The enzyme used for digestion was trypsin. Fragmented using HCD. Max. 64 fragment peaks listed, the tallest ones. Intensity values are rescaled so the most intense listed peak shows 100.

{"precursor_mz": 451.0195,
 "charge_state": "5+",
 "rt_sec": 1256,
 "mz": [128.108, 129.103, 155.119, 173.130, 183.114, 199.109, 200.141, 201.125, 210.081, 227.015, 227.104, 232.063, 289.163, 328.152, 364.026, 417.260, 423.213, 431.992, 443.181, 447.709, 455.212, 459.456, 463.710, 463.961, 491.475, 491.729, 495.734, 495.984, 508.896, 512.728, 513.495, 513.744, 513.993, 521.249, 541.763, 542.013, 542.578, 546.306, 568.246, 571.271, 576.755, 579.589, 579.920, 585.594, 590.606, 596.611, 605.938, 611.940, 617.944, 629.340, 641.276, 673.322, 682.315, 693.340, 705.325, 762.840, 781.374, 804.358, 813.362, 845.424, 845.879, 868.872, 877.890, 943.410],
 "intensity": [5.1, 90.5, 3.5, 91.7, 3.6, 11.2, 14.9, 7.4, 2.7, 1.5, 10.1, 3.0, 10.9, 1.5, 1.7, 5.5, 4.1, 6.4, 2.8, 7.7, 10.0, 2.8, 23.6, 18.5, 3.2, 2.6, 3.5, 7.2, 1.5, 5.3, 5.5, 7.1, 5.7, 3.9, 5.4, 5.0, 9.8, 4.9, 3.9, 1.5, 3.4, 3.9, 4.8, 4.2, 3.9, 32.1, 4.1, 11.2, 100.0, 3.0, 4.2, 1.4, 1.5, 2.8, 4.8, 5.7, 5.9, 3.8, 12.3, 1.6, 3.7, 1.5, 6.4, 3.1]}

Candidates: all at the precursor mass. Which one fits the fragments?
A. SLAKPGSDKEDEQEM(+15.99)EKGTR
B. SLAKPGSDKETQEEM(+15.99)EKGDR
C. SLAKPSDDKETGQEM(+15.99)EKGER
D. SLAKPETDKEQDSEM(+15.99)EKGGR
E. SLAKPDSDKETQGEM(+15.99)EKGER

D, namely SLAKPETDKEQDSEM(+15.99)EKGGR.

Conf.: 99%
Matched peaks: 173.130 a2; 183.114 b2-H2O; 199.109 int PE-CO; 200.141 int AK; 201.125 b2; 227.104 int PE; 289.163 y3; 328.152 int PET; 417.260 y4; 423.213 y8-CH4SO++; 443.181 int PETD; 455.212 y8++; 508.896 y13+++; 512.728 y9++; 542.578 y14+++; 546.306 y5; 568.246 y10-NH3++; 576.755 y10++; 585.594 y15+++; 617.944 y16+++; 629.340 y6-CH4SO; 641.276 y11++; 673.322 y12-CH4SO++; 693.340 y6; 705.325 y12++; 762.840 y13++; 813.362 y14++; 845.424 y8-CH4SO; 868.872 y15-H2O++; 877.890 y15++